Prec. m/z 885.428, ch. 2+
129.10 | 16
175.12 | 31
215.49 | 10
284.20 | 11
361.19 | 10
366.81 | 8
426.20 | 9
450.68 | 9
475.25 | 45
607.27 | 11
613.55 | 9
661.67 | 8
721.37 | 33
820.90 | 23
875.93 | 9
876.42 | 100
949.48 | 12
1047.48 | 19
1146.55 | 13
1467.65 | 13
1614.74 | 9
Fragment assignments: [(175.12, "y_1"), (721.37, "y_5"), (949.48, "y_7"), (475.25, "y_7²⁺"), (820.90, "y_14²⁺"), (607.27, "b_6"), (1047.48, "y_8-NH3"), (1146.55, "y_9-NH3"), (426.20, "b_5-H2O"), (876.42, "p-H2O²⁺")]
Rank 1: EGVSAYVDIDRFNER (0.90)
Chemical formula: C76H116N22O27
Calculated monoisotopic mass: 1768.8380 Da
Cleavages seen: 5 of 14
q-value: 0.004
Protein match: Acetyltransferase (BATR1942_08570, A0ABN3ZB31)
Organism: Bacillus atrophaeus
Order not fixed by the main ion series: G2-Y6, V7-D8, I9-D10, R11-E14

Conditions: Sample organism: Bacillus atrophaeus ATCC 9372. Sample conditions: strain: ATCC 9372; material: spores; extract: SDS-PAGE single band, trypsin digest. Digestion enzyme: trypsin. Which instrument? Q Exactive HF.